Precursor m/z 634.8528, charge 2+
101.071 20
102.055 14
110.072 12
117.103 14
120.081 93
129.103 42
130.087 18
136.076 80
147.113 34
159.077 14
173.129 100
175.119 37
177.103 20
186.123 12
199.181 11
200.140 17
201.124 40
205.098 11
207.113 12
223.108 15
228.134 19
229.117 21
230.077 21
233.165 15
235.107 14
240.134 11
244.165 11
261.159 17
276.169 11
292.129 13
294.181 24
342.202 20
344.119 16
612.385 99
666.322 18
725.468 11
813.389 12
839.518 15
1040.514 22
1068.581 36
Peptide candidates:
1) TVNDNIPLNLR (prob. 99%)
Modified residues: none | Formula: C54H93N17O18 | Theoretical neutral mass: 1267.6884 Da | Mass error: +2.0 ppm | Share of listed intensity explained: 34% | Cleavages seen: 5 of 10 | Organism: Mus musculus | Precursor neutral mass: 1267.691 Da | Peptide ends: one end was not made by the enzyme
What each peak is:
- y1, 175.119
- y5, 612.385
- y6, 725.468
- y7, 839.518
- y9, 1068.581
- b2, 201.124
- a2, 173.129
- internal NDN, 344.119

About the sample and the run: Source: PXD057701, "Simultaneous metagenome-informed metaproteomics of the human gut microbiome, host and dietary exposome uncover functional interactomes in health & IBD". Species listed for the study: Homo sapiens and Mus musculus. Digestion: trypsin. Fragmentation technique: HCD.